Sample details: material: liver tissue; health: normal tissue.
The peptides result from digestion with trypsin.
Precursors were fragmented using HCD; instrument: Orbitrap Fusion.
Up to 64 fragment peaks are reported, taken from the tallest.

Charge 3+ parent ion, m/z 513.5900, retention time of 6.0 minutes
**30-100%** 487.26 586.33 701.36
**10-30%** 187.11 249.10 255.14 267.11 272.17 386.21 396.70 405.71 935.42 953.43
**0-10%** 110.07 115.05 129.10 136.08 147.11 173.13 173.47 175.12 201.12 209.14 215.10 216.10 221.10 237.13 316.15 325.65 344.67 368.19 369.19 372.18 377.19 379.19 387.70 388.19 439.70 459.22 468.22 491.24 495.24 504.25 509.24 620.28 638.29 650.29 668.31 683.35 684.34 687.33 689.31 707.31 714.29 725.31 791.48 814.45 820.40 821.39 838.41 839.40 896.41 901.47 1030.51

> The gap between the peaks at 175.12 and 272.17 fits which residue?
The interval measures 97.05 and matches proline (P), residue mass 97.05.

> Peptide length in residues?
Length: 12 residues.

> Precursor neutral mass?
1537.748 Da, obtained as 3 × (m/z − 1.00728).

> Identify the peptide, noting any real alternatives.
EHK(+114.04)ESLDVTNPR - 0.99

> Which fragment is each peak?
175.12 (y1), 272.17 (y2), 386.21 (y3), 487.26 (y4), 586.33 (y5), 701.36 (y6), 814.45 (y7), 901.47 (y8), 1030.51 (y9), 267.11 (b2), 509.24 (b3), 638.29 (b4), 838.41 (b6), 953.43 (b7), 255.14 (y2-NH3), 369.19 (y3-NH3), 683.35 (y6-H2O), 249.10 (b2-H2O), 491.24 (b3-H2O), 620.28 (b4-H2O), 707.31 (b5-H2O), 820.40 (b6-H2O), 935.42 (b7-H2O), 468.22 (b7-H2O++), 173.13 (int. SL-CO), 187.11 (int. DV-CO), 201.12 (int. SL), 215.10 (int. DV), 216.10 (int. TN), 372.18 (int. K(+114.04)E), 110.07 (immonium H)

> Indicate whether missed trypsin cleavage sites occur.
Zero missed sites.

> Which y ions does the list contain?
y1, y2, y3, y4, y5, y6, y7, y8 and y9.

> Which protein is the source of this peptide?
Cytochrome P450 2C29 (Cyp2c29, Q64458), residues 250 to 261.